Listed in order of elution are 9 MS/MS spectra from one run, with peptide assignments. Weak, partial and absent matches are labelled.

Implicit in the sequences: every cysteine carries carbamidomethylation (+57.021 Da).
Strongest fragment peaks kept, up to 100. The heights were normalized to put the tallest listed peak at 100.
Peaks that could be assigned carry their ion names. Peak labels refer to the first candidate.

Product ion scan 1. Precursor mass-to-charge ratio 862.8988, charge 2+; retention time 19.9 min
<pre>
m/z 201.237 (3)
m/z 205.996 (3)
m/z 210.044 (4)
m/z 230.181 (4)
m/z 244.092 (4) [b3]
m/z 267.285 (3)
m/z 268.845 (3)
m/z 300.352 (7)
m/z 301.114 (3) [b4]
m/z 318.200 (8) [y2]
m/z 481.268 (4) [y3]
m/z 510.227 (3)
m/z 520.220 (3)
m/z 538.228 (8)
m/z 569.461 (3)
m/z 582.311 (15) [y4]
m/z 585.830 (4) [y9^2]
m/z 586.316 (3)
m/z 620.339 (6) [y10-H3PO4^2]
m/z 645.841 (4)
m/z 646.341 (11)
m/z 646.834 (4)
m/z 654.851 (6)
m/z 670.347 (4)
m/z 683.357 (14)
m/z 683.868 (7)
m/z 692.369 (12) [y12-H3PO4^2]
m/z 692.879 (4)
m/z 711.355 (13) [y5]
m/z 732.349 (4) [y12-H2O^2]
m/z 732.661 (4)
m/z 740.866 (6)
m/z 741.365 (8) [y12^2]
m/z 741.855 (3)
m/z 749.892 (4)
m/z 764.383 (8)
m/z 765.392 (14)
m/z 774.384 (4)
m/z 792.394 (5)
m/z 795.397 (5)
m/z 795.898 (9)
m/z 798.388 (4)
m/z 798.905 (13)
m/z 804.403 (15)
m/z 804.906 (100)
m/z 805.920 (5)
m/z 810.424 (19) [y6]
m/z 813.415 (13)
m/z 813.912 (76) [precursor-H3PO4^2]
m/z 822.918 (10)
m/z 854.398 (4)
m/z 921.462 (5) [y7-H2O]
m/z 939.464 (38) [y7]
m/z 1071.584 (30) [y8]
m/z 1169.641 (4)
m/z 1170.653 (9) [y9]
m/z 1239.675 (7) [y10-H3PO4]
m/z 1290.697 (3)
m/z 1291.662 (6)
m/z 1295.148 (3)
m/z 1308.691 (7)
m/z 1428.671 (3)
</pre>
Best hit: AGDGSS[Phospho]VK[Label:2H(4)]EVETYHR[Label:13C(6)]
How sure: highly likely
Intensity explained: 43%
Neutral mass: 1723.783 Da
Stretches of unproven order: A1-D3, S5-S6, H14-R15

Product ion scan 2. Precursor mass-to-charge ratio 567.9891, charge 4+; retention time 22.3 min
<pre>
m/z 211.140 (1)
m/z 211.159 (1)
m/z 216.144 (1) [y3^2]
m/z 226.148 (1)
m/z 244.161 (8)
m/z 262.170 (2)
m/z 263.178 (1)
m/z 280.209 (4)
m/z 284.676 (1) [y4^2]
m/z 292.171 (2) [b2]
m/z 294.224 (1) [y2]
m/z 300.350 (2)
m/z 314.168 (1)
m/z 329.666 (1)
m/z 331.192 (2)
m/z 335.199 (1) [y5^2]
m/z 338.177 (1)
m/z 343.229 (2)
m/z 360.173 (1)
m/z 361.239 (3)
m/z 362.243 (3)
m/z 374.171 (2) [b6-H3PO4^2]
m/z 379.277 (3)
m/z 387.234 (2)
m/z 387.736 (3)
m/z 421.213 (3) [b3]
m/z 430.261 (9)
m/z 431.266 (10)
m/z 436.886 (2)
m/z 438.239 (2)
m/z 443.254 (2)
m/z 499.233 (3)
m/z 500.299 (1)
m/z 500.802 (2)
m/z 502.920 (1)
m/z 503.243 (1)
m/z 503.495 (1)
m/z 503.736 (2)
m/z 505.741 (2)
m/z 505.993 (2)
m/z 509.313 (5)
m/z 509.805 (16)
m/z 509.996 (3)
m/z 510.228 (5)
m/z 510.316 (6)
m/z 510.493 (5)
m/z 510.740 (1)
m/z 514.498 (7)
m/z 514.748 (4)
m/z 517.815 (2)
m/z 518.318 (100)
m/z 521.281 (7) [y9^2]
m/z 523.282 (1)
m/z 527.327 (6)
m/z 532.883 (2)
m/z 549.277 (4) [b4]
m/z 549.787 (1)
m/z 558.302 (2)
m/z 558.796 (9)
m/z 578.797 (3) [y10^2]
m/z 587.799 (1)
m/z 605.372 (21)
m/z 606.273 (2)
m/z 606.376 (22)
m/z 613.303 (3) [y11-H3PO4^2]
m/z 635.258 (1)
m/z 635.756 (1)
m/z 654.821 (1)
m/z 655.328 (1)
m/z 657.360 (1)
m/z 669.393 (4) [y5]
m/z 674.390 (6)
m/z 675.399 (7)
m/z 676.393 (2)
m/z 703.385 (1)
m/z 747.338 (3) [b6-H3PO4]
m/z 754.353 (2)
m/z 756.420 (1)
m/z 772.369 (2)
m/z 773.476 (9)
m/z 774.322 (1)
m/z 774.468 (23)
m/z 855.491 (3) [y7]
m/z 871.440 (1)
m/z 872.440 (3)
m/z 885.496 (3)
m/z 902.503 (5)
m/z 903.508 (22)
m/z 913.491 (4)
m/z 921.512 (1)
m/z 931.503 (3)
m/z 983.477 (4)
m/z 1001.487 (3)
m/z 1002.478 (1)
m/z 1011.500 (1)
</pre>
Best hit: R[Label:13C(6)]EEQT[Phospho]DTS[Phospho]DGESVTHHIR[Label:13C(6)]
How sure: more likely than not
Runners-up: R[Label:13C(6)]EEQTDT[Phospho]S[Phospho]DGESVTHHIR[Label:13C(6)] [less likely]; R[Label:13C(6)]EEQT[Phospho]DT[Phospho]SDGESVTHHIR[Label:13C(6)] [less likely]
Neutral mass: 2267.927 Da

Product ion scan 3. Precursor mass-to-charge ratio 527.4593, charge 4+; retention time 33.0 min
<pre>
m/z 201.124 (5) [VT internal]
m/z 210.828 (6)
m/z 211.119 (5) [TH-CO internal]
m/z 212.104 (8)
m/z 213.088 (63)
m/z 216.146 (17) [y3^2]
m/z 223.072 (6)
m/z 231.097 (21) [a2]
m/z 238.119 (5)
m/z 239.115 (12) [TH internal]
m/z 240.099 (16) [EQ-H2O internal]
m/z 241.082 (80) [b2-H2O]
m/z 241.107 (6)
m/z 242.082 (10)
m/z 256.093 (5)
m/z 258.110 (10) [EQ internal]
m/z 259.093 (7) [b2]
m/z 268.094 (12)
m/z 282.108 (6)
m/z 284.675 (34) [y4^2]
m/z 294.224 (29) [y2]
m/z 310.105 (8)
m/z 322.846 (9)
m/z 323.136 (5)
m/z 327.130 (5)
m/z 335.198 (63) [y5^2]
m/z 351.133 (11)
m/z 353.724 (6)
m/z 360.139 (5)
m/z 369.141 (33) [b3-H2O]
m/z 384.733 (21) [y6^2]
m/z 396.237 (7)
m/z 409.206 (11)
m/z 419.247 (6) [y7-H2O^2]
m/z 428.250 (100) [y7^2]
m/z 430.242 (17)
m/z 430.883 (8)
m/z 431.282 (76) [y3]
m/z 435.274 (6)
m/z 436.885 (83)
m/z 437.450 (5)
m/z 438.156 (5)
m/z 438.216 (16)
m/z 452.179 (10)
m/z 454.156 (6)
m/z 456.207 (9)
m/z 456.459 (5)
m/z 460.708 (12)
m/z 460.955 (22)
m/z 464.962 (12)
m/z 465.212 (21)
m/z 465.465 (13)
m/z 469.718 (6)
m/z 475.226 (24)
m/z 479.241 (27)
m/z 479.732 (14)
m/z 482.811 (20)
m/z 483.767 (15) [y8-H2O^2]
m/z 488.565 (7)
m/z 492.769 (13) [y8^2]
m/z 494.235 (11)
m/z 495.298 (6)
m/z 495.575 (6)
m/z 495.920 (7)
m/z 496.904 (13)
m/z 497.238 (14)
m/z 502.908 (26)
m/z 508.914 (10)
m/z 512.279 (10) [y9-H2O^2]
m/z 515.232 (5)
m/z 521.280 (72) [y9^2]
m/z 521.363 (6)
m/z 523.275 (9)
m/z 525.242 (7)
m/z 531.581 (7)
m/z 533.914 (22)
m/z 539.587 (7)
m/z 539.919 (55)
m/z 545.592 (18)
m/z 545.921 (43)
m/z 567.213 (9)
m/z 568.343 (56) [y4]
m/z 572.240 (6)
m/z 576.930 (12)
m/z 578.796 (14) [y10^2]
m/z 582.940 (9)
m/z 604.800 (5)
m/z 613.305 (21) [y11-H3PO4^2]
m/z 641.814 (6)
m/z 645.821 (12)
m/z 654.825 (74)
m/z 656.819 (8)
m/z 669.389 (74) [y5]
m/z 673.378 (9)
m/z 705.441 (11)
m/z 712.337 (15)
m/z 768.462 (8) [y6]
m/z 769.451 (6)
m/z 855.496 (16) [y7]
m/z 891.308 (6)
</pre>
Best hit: EEQTDT[Phospho]S[Phospho]DGESVTHHIR[Label:13C(6)]
How sure: about even
Runners-up: EEQT[Phospho]DTS[Phospho]DGESVTHHIR[Label:13C(6)] [about even]
Neutral mass: 2105.808 Da

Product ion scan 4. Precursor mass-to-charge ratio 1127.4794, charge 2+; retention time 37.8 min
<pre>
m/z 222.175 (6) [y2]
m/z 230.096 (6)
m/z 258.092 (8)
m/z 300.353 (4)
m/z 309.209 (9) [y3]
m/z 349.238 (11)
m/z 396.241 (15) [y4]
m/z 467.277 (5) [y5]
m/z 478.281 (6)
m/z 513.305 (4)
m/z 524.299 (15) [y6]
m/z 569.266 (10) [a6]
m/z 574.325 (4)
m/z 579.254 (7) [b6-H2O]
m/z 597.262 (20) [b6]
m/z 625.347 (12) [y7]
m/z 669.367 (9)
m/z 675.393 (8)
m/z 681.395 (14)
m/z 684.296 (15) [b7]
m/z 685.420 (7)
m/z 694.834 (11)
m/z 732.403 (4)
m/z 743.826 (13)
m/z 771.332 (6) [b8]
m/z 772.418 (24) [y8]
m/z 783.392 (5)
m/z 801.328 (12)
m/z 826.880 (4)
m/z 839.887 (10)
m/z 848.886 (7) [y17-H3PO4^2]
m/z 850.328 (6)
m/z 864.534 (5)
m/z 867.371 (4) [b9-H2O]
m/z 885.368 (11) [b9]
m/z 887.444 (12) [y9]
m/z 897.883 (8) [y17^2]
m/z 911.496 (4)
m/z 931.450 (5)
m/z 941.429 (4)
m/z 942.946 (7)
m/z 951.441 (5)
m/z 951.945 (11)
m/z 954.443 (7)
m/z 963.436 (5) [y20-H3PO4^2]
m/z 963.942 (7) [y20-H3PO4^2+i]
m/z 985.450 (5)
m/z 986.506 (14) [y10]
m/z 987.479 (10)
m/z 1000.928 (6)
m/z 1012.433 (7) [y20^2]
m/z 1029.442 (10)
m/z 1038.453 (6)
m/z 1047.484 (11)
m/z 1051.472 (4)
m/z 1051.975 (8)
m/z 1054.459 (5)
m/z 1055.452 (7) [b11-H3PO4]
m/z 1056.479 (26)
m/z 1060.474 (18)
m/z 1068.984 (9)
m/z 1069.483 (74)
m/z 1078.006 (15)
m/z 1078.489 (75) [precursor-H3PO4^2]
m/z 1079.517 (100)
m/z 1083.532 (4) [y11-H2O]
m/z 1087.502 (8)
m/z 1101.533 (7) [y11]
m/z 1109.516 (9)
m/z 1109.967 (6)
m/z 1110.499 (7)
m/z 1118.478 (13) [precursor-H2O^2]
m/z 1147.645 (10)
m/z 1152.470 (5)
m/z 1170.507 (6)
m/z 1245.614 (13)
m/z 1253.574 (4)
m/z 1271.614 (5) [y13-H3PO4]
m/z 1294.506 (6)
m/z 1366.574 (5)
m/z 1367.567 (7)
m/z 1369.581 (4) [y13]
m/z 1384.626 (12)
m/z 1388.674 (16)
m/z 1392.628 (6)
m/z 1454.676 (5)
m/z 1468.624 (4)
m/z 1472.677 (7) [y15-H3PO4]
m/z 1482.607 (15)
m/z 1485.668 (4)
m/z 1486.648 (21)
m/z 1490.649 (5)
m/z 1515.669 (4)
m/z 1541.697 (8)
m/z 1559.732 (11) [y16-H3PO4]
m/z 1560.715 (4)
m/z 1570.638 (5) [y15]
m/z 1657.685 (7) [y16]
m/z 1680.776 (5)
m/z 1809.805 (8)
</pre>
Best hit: TEGTAHSSNTS[Phospho]DVDFTGASSAK[Label:2H(4)]
How sure: more likely than not
Runners-up: TEGTAHSSNT[Phospho]SDVDFTGASSAK[Label:2H(4)] [less likely]
Neutral mass: 2252.944 Da

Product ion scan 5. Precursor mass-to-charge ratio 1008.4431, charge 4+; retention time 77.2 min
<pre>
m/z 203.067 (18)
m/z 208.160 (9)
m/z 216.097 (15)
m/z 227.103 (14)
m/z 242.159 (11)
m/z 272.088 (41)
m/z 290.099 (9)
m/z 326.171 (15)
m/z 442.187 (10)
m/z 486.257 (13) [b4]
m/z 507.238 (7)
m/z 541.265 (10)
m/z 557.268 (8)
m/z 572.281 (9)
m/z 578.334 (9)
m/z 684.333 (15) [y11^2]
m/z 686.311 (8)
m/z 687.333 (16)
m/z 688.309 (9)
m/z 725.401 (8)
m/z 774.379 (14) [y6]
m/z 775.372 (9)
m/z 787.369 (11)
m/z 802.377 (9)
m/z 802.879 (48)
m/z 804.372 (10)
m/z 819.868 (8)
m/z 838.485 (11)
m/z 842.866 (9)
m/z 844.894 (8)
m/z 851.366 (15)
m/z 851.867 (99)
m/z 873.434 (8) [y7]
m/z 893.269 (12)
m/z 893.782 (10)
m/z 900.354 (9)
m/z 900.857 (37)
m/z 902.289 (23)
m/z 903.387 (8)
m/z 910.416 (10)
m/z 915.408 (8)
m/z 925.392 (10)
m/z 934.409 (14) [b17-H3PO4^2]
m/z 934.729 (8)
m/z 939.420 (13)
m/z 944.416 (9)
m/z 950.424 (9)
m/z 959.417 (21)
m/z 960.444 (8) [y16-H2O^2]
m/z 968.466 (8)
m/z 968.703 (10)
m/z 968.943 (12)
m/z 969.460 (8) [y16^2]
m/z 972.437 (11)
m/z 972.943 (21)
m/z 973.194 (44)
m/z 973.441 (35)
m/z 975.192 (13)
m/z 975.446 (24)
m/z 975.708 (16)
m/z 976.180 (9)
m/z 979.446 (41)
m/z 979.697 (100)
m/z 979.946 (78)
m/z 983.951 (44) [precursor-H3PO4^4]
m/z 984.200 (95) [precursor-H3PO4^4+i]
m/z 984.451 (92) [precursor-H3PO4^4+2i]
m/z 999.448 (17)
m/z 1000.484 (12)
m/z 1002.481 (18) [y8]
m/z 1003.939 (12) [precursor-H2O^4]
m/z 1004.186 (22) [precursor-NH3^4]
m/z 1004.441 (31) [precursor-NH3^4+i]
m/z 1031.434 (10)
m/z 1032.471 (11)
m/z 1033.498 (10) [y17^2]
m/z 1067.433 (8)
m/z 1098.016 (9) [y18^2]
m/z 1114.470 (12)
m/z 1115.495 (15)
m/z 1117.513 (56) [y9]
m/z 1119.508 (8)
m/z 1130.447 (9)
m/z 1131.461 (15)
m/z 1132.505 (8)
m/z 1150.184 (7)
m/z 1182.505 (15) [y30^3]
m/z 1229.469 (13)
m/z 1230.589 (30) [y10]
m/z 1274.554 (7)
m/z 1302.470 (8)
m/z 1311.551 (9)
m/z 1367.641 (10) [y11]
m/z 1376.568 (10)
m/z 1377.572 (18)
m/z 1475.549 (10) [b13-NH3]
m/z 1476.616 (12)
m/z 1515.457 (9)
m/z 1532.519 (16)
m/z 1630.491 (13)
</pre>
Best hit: KELN[Deamidated]S[Phospho]NHDGADETSEKEQQEAIEHIDEVQNEIDR
How sure: highly likely
Intensity explained: 29%
Neutral mass: 4029.743 Da
Stretches of unproven order: K1-N4, S5-K16, Q19-E23, Q29-R34

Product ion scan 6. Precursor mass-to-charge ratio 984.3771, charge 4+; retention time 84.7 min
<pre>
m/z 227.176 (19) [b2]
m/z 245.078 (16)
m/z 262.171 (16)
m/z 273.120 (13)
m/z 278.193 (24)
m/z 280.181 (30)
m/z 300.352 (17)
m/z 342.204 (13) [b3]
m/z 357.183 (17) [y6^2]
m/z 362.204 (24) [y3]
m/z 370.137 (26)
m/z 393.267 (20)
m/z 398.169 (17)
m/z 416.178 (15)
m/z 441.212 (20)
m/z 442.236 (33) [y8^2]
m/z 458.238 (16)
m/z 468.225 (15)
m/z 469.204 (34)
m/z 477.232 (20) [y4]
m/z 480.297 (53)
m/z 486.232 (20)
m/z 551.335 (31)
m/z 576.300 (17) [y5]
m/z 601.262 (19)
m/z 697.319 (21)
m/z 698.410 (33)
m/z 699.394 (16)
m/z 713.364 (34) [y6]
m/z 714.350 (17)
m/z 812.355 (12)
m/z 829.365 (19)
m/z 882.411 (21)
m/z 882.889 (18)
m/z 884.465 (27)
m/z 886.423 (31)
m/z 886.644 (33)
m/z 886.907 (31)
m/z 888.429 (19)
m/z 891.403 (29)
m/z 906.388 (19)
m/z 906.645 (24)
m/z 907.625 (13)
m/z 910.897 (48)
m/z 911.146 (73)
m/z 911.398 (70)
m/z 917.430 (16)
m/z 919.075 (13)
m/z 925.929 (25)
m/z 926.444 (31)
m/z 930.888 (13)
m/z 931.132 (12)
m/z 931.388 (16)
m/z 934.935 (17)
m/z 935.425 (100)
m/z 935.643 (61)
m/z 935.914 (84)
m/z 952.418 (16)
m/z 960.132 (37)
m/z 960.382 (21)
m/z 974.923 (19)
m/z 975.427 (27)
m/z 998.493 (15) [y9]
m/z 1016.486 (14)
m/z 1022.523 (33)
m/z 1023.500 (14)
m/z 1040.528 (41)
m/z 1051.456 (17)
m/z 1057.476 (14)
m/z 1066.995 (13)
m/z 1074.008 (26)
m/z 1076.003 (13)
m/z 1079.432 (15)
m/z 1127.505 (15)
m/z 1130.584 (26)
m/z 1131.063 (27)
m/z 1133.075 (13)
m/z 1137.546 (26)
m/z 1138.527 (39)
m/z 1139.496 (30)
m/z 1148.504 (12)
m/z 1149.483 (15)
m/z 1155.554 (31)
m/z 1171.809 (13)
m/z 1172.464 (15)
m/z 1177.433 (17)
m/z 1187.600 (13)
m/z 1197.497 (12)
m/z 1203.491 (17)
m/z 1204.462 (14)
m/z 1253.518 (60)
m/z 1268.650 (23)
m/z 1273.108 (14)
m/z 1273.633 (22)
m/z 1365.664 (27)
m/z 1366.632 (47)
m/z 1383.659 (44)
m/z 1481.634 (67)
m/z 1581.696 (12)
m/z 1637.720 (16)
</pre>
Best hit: ILDELDKDDS[Phospho]THESLS[Phospho]QES[Phospho]ES[Phospho]EEDGIHVDSQK
How sure: less likely
Runners-up: ILDELDKDDS[Phospho]THES[Phospho]LS[Phospho]QES[Phospho]ESEEDGIHVDSQK [less likely]; ILDELDKDDSTHES[Phospho]LS[Phospho]QES[Phospho]ES[Phospho]EEDGIHVDSQK [less likely]; ILDELDKDDS[Phospho]THES[Phospho]LSQES[Phospho]ES[Phospho]EEDGIHVDSQK [less likely]
Neutral mass: 3933.479 Da

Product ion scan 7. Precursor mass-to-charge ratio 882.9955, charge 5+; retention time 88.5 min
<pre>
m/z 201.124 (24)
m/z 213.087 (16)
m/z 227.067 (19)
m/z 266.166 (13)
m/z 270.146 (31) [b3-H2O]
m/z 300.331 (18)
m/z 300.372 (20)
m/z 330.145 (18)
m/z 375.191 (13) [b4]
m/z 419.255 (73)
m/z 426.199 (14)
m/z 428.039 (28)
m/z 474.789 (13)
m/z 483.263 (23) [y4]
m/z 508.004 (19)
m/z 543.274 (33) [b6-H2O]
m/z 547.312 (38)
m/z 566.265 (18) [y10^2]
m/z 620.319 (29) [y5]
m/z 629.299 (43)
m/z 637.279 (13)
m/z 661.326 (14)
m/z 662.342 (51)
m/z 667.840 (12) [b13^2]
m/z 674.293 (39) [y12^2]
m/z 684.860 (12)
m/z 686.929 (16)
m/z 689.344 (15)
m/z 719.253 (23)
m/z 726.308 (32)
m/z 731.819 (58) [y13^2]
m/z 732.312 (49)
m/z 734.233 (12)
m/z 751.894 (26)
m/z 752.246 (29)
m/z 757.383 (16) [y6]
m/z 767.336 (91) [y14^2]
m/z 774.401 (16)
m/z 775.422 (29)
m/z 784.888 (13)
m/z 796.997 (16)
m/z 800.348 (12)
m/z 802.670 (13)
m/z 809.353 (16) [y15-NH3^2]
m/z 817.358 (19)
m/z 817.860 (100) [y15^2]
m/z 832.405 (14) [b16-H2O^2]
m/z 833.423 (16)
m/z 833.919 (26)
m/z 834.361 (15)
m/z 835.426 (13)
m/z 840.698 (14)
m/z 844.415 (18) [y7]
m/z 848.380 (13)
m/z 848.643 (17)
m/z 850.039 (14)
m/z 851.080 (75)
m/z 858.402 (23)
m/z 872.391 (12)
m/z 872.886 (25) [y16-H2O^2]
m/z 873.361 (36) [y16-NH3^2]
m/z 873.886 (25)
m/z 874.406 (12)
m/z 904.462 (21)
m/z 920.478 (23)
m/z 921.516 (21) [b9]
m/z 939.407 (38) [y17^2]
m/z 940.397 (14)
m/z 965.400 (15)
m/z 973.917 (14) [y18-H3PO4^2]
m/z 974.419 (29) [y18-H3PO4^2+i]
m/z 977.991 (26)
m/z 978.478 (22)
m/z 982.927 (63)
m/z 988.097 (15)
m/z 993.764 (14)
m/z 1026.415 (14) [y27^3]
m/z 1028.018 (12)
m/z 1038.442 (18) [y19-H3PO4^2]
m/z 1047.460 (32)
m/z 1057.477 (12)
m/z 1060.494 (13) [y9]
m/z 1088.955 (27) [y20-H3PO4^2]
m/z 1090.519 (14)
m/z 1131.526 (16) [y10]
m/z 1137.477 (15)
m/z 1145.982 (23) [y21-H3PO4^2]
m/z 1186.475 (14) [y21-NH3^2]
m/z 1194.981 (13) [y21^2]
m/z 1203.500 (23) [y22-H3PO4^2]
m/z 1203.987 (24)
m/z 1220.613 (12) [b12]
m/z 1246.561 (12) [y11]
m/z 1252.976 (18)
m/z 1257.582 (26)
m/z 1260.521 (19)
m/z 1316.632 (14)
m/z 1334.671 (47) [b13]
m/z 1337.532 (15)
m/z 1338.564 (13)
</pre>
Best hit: SSISSVLK[Label:2H(4)]DPDSNPYSLLDNTES[Phospho]DQTADTDASESHHSTNR[Label:13C(6)]
How sure: highly likely
Runners-up: SSISSVLK[Label:2H(4)]DPDSNPYSLLDNT[Phospho]ESDQTADTDASESHHSTNR[Label:13C(6)] [less likely]
Intensity explained: 38%
Neutral mass: 4409.941 Da
Stretches of unproven order: S1-S4, S5-D9, P10-S12, P14-D19, N20-S23, D24-Q25, S32-E33, S37-R40

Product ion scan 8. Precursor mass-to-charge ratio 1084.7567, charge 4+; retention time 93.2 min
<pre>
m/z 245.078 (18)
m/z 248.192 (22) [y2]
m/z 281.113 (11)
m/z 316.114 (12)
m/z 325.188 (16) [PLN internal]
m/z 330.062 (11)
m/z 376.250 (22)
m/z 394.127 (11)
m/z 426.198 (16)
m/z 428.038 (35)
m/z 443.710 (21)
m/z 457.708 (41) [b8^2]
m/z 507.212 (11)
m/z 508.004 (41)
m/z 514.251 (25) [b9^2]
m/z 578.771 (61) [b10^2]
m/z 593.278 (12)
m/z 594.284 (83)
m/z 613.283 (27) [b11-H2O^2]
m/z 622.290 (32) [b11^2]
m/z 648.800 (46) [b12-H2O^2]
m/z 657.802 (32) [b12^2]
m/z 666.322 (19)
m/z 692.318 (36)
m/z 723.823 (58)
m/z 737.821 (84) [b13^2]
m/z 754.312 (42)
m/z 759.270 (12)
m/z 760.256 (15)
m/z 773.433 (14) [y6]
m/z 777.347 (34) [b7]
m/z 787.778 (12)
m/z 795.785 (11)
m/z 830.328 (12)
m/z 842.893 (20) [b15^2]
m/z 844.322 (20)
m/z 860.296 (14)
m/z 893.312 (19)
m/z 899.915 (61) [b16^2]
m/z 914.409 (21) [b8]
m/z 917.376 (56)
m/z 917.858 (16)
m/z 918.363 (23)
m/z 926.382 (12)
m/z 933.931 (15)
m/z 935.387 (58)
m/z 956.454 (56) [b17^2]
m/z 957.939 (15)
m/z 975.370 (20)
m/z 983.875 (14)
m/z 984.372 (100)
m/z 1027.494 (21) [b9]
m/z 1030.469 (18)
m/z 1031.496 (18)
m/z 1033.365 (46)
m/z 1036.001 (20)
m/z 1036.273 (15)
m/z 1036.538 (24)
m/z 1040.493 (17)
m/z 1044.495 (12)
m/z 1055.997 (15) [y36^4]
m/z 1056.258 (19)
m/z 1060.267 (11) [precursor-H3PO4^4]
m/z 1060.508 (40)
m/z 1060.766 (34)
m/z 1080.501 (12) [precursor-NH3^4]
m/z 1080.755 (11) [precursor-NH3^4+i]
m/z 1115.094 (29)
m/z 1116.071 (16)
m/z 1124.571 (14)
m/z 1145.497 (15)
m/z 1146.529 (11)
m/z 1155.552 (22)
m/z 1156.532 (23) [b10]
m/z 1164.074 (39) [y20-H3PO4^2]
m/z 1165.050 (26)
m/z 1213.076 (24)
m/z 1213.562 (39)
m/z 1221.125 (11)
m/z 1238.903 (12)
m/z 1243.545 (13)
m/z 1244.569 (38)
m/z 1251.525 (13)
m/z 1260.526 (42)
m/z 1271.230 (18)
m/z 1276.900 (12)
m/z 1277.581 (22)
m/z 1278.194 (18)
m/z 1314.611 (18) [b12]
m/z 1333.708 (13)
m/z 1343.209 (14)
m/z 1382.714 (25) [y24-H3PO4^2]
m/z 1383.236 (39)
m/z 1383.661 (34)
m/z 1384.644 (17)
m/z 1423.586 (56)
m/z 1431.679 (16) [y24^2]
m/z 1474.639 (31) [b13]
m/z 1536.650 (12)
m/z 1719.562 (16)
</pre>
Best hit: DR[Label:13C(6)]EGPTDHLESACPLNLPLQNNHTAADM[Oxidation]YLS[Phospho]PVR[Label:13C(6)]S[Phospho]PK[Label:2H(4)]
How sure: more likely than not
Runners-up: DR[Label:13C(6)]EGPTDHLESACPLNLPLQNNHTAADM[Oxidation]Y[Phospho]LSPVR[Label:13C(6)]S[Phospho]PK[Label:2H(4)] [less likely]; DR[Label:13C(6)]EGPTDHLESACPLNLPLQNNHT[Phospho]AADM[Oxidation]YLSPVR[Label:13C(6)]S[Phospho]PK[Label:2H(4)] [less likely]
Neutral mass: 4334.998 Da

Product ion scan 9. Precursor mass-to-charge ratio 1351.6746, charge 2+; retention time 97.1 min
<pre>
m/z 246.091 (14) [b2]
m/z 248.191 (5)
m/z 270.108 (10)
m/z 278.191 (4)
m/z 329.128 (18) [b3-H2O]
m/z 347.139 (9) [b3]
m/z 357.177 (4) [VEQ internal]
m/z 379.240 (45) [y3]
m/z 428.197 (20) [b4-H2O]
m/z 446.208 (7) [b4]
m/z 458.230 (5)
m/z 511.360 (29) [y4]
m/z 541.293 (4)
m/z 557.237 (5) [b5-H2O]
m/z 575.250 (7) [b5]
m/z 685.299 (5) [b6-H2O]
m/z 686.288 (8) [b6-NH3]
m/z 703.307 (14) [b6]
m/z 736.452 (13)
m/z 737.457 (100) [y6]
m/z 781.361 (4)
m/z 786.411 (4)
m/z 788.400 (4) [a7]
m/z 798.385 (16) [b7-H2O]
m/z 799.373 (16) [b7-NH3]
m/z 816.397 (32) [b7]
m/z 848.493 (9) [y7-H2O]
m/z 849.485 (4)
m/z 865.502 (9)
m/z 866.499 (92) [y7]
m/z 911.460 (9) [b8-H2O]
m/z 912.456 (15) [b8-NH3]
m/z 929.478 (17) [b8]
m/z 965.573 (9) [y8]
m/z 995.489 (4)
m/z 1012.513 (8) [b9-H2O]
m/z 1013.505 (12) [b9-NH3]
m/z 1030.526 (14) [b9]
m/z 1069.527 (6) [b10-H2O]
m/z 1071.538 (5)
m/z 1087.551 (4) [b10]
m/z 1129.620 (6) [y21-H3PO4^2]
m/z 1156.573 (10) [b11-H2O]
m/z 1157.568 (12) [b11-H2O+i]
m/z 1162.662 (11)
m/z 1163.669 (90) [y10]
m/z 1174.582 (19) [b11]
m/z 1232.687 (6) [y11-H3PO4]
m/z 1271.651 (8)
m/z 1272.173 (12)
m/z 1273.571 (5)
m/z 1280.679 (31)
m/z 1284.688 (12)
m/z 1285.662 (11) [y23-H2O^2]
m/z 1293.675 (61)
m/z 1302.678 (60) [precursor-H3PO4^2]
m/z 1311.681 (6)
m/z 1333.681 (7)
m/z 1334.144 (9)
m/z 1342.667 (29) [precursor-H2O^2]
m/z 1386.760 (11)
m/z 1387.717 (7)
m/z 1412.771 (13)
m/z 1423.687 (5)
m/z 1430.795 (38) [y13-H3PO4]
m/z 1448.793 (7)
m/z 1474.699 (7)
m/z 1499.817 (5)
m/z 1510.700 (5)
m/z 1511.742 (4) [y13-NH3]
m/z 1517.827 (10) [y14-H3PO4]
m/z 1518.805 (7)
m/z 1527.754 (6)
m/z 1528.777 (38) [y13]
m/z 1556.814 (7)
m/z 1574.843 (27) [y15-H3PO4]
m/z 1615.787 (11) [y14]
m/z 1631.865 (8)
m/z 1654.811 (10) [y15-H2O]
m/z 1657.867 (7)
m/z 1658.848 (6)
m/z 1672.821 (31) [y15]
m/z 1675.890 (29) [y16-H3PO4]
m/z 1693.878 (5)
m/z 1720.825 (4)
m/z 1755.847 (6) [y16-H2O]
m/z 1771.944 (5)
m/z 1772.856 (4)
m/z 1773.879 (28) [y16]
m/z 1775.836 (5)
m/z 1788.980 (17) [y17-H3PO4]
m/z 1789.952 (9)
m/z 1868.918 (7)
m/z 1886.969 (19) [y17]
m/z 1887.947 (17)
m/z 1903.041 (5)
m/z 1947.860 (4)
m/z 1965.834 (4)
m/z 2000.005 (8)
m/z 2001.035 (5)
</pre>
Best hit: NMTVEQLLTGSPTS[Phospho]PTVEPEK[Label:2H(4)]PTR[Label:13C(6)]
How sure: almost certain
Intensity explained: 72%
Neutral mass: 2701.335 Da
Stretches of unproven order: N1-M2, P12-S14, P15-T16, P19-E20, P22-R24

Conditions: Sample organism: Homo sapiens. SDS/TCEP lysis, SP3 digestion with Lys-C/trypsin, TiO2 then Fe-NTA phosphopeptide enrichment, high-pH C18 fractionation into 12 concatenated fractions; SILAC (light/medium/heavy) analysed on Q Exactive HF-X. Recorded for this sample: strain: Jurkat (CD22BBz CAR clone) co-incubated with NALM6; material: cells; time: 15 min co-incubation; extract: phosphopeptides (TiO2 and Fe-NTA enrichment); fraction: high pH fraction 6. Protease used: trypsin. The mass spectrometer used was Q Exactive HF-X, with HCD as the fragmentation method.